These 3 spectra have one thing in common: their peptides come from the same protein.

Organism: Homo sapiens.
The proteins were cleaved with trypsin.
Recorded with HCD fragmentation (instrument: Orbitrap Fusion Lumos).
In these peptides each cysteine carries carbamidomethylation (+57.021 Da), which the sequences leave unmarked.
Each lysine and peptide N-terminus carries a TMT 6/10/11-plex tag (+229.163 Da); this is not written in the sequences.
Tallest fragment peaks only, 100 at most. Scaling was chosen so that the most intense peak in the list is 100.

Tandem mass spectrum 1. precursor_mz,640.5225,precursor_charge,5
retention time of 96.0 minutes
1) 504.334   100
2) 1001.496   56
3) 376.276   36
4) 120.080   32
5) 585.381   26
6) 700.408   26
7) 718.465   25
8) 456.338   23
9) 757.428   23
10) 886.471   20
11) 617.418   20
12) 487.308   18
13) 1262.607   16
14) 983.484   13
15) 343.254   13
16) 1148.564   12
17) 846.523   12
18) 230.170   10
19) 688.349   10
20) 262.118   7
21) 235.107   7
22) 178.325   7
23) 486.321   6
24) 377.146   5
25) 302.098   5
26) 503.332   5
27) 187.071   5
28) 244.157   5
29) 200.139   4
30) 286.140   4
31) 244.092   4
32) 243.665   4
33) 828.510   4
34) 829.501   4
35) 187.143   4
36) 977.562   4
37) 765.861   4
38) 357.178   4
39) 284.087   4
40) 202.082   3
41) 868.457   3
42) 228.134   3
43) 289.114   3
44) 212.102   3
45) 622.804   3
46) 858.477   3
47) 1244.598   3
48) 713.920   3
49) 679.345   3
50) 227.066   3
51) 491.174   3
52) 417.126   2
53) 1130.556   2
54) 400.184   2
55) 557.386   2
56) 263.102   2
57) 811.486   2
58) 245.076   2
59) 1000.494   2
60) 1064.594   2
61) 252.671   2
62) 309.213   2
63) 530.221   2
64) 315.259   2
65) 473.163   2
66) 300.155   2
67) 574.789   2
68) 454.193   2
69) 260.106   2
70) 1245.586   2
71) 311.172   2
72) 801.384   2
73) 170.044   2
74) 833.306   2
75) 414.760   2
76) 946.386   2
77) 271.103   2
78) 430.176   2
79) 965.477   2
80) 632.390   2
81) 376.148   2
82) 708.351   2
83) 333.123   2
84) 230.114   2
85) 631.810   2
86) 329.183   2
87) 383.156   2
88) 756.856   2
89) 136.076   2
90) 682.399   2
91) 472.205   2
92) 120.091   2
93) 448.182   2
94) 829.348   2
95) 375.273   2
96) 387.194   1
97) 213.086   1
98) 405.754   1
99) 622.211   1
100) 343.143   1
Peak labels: y1 +K at 376.276, y2 +Q at 504.334, y2^2+ at 252.671, y3 +I at 617.418, y3^2+ at 309.213, y4 +T at 718.465, y5 +Q at 846.523, y6 +M at 977.562, y7 +S at 1064.594, b1 +L at 343.254, b2 +L at 456.338, b3 +E at 585.381, b4 +D at 700.408, b5 +G at 757.428, b6 +E at 886.471, b7 +D at 1001.496, b8 +F at 1148.564, b9 +N at 1262.607, y2-H2O at 486.321, y2-NH3 at 487.308, y2-NH3^2+ at 244.157, y5-H2O at 828.510, y5-NH3 at 829.501, y5-H2O^2+ at 414.760, b4-H2O at 682.399, b6-H2O at 868.457, b7-H2O at 983.484, b8-H2O at 1130.556, b9-H2O at 1244.598, b9-NH3 at 1245.586, a1 at 315.259, a3 at 557.386, a6 at 858.477, internal GE at 187.071, internal NL-CO at 200.139, internal SN at 202.082, internal QT-H2O at 212.102, internal ED-H2O at 227.066, internal NL at 228.134, internal QT at 230.114, internal DF-CO at 235.107, internal GDA at 244.092, internal ED at 245.076, internal MQ at 260.106, internal FN at 262.118, internal DF at 263.102, internal SSN-H2O at 271.103, internal EDG-H2O at 284.087, internal LGD at 286.140, internal SSN at 289.114, internal DAL at 300.155, internal EDG at 302.098, internal NSM at 333.123, internal LGDA at 357.178, internal SSNS at 376.148, internal DFN at 377.146, internal NLGD at 400.184, internal DGED at 417.126, internal SMQT at 448.182, immonium F at 120.080, cleaved tag at 230.170
Match: LLEDGEDFNLGDALDSSNSMQTIQK
Estimated confidence: very strong, 99%

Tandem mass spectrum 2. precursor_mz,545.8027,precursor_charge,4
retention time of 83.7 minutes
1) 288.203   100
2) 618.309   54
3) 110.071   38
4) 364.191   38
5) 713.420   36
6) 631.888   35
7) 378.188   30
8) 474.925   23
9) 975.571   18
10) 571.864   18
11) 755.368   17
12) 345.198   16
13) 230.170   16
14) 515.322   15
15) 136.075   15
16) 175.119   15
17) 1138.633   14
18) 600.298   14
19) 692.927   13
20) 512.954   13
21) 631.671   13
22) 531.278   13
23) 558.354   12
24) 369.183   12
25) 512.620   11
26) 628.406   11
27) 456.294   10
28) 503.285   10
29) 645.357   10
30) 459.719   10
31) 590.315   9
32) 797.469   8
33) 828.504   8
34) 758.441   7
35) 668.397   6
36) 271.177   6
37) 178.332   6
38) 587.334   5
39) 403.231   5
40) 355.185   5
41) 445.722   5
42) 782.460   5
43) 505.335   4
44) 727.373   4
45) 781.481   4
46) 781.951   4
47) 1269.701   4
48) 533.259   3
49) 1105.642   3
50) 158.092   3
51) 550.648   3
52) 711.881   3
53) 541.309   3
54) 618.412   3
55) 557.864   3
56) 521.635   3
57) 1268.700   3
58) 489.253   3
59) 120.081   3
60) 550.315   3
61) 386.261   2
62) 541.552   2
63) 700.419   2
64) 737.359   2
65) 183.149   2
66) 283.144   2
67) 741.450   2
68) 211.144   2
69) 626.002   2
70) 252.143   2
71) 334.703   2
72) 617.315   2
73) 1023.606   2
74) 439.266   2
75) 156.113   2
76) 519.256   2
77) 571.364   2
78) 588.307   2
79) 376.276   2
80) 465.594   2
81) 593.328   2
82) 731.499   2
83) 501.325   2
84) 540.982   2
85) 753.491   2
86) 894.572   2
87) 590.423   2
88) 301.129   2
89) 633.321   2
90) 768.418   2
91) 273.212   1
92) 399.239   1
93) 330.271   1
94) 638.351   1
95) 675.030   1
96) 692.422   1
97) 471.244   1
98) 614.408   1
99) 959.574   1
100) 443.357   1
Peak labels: y1 +R at 175.119, y2 +L at 288.203, y3 +D at 403.231, y5 +IE at 645.357, y6 +I at 758.441, y7^2+ +K at 558.354, y8^2+ +F at 631.888, y9^2+ +Y at 713.420, y10^2+ +H at 781.951, y10^3+ at 521.635, y11^3+ +S at 550.648, b1 +D at 345.198, b2 +W at 531.278, b3 +S at 618.309, b4 +H at 755.368, b4^2+ at 378.188, b5^2+ +Y at 459.719, b6^2+ +F at 533.259, b7^2+ +K at 711.881, b7^3+ at 474.925, b8^2+ +I at 768.418, b8^3+ at 512.620, b9^3+ +I at 550.315, b10^3+ +E at 593.328, b11^3+ +D at 631.671, y1-NH3 at 158.092, y2-NH3 at 271.177, b3-H2O at 600.298, b4-H2O at 737.359, b4-H2O^2+ at 369.183, a2 at 503.285, a3 at 590.315, a4 at 727.373, prec-NH3^4+ at 541.552, internal HY at 301.129, internal IIED at 471.244, internal FK at 505.335, internal YFK at 668.397, internal FKII at 731.499, internal YFKI at 781.481, immonium H at 110.071, immonium F at 120.081, immonium Y at 136.075, cleaved tag at 230.170, b8^3+ 13C at 512.954
Match: DWSHYFKIIEDLR
Estimated confidence: very strong, 99%
Likely interfering peptide: LKEAELLEPLMPAIR/4 at m/z 546.08, with y4 at 456.294, y5 at 587.334, y6 at 700.419, y7 at 797.469

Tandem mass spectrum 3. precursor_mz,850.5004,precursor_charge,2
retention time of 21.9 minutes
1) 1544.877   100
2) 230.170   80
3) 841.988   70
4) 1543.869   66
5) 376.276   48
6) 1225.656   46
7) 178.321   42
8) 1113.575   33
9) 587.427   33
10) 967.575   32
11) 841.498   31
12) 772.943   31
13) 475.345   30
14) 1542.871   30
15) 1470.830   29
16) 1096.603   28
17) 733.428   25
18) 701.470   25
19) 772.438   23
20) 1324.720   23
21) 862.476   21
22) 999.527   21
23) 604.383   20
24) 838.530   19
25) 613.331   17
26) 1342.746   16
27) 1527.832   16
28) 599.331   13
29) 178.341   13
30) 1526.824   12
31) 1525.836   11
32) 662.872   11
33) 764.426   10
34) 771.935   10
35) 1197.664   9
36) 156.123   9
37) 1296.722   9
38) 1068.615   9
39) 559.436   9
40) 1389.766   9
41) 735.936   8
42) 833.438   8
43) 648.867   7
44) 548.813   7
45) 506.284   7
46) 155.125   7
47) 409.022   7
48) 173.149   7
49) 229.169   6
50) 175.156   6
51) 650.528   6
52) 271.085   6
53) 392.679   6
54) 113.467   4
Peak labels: y1 +K at 376.276, y2 +V at 475.345, y3 +E at 604.383, y4 +E at 733.428, y5 +E at 862.476, y6 +H at 999.527, y7 +N at 1113.575, b1 +K at 587.427, b2 +N at 701.470, b3 +H at 838.530, b4 +E at 967.575, b5 +E at 1096.603, b5^2+ at 548.813, b6 +E at 1225.656, b6^2+ at 613.331, b7 +V at 1324.720, b7^2+ at 662.872, a1 at 559.436, a5 at 1068.615, a6 at 1197.664, a7 at 1296.722, prec-H2O^2+ at 841.498, prec-NH3^2+ at 841.988, cleaved tag at 230.170
Match: KNHEEEVK
Estimated confidence: very strong, 99%

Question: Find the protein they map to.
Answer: Keratin, type I cytoskeletal 18 (KRT18, P05783).

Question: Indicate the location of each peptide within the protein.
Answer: DWSHYFKIIEDLR (125-137), KNHEEEVK (215-222), LLEDGEDFNLGDALDSSNSMQTIQK (383-407).

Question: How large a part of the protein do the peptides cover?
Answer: Residue count: 46 covered of 430 total (11%).